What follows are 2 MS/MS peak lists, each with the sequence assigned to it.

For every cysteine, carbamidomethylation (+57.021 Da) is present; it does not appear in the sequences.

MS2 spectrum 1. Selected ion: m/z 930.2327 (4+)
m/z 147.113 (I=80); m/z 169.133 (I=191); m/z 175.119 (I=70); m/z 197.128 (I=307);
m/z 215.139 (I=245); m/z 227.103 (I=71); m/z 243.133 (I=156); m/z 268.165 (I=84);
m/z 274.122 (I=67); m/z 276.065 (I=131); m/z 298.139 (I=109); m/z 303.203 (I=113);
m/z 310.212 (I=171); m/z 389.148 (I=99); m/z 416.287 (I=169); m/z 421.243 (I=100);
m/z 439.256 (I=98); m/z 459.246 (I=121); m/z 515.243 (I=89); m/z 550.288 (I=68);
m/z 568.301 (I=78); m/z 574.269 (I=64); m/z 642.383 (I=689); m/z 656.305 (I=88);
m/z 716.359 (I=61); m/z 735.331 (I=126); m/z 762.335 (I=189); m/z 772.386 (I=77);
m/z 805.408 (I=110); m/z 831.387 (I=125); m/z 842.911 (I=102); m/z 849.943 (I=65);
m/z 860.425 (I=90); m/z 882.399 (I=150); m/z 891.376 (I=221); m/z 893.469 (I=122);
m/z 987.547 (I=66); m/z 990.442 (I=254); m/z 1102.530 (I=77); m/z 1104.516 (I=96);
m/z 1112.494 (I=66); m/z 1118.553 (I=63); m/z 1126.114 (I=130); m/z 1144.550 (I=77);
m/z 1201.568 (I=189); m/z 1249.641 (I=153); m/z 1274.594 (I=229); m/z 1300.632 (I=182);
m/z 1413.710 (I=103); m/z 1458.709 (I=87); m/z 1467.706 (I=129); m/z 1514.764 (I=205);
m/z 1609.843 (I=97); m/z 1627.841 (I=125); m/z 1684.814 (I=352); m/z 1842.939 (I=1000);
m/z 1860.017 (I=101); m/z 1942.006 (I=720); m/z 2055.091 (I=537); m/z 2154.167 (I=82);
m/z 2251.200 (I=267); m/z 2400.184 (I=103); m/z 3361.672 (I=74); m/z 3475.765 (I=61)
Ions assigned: 147.113 (y1 +K) | 303.203 (y3 +GV) | 416.287 (y4 +L) | 642.383 (y6 +PE) | 1514.764 (y13) | 1627.841 (y14 +L) | 849.943 (y15^2 +A) | 893.469 (y16^2 +S) | 1842.939 (y17 +G) | 1942.006 (y18 +V) | 2055.091 (y19 +I) | 2154.167 (y20 +V) | 2251.200 (y21 +P) | 1126.114 (y21^2) | 3475.765 (y32) | 243.133 (b2 +EL) | 1467.706 (b13) | 1609.843 (y14-H2O) | 439.256 (b4-H2O) | 568.301 (b5-H2O) | 772.386 (b7-H2O) | 215.139 (a2) | 169.133 (internal-PV-CO) | 197.128 (internal-PV) | 227.103 (internal-PE) | 268.165 (internal-APV) | 274.122 (internal-LC) | 298.139 (internal-EAP) | 310.212 (internal-PVI)
Rank 1: ELLTEFGYKGEEAPVIVGSALCALEQRDPELGVK
Confidence: fairly high
Alternatives: none
Modified residues: only the fixed ones
Calculated monoisotopic mass: 3716.8971 Da
Precursor mass error: +1.2 ppm
Explained intensity: 59%

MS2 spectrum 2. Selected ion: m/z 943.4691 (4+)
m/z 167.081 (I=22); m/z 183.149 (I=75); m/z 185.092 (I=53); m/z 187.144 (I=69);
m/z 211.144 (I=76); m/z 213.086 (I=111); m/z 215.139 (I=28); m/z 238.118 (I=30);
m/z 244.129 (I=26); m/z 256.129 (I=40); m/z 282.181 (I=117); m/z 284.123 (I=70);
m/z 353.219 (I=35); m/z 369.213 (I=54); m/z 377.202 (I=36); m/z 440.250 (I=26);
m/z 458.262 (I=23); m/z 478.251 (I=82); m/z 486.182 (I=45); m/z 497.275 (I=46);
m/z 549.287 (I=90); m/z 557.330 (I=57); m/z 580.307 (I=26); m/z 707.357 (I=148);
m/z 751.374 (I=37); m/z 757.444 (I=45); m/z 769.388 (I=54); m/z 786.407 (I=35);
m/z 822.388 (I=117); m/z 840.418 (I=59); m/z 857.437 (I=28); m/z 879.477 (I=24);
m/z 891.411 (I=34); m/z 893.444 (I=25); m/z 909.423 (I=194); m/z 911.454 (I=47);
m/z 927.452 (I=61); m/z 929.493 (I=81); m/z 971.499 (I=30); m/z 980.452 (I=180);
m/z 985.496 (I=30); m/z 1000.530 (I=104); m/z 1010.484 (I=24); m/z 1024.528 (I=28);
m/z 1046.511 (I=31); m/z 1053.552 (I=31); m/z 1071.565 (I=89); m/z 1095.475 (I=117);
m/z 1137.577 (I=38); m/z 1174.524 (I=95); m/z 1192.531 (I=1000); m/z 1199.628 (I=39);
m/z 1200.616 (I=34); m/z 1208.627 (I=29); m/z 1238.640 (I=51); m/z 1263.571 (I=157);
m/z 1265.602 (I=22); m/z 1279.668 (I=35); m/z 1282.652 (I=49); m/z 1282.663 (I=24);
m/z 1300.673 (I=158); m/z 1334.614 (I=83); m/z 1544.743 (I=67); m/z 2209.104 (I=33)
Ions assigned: 377.202 (y3 +TEK) | 478.251 (y4 +T) | 549.287 (y5 +A) | 707.357 (y7 +SA) | 822.388 (y8 +D) | 909.423 (y9 +S) | 980.452 (y10 +A) | 1095.475 (y11 +D) | 1192.531 (y12 +P) | 1263.571 (y13 +A) | 1334.614 (y14 +A) | 1544.743 (y16 +PL) | 215.139 (b2 +TL) | 458.262 (b4 +DK) | 557.330 (b5 +V) | 757.444 (b7 +SL) | 929.493 (b9 +GD) | 1000.530 (b10 +A) | 1071.565 (b11 +A) | 1199.628 (b12 +Q) | 1300.673 (b13 +T) | 891.411 (y9-H2O) | 1174.524 (y12-H2O) | 440.250 (b4-H2O) | 1053.552 (b11-H2O) | 1282.663 (b13-H2O) | 769.388 (b16-H2O^2) | 2209.104 (b23-H2O) | 187.144 (a2) | 167.081 (internal-PS-H2O) | 183.149 (internal-PL-CO) | 185.092 (internal-PS) | 211.144 (internal-PL) | 213.086 (internal-PD) | 238.118 (internal-PSA-H2O) | 244.129 (internal-DK) | 256.129 (internal-PSA) | 282.181 (internal-PLA) | 284.123 (internal-APD) | 353.219 (internal-PLAA) | 369.213 (internal-PSAL) | 486.182 (internal-PDASD) | 497.275 (internal-PSALQ)
Rank 1: TLDKVSLGDAAQTPSALQGSQASPLAAPDASDSAATTEK
Confidence: high
Alternatives: none
Modified residues: none
Calculated monoisotopic mass: 3769.8494 Da
Precursor mass error: -0.6 ppm
Explained intensity: 85%

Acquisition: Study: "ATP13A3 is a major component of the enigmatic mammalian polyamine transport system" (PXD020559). The biological material was derived from Cricetulus griseus. Sample details: strain: CHO cells; material: cells; extract: membrane fraction. Protein cleavage by trypsin. The instrument in this experiment was Q Exactive HF. Fragment peaks have been charge-reduced to 1+ wherever their charge could be determined.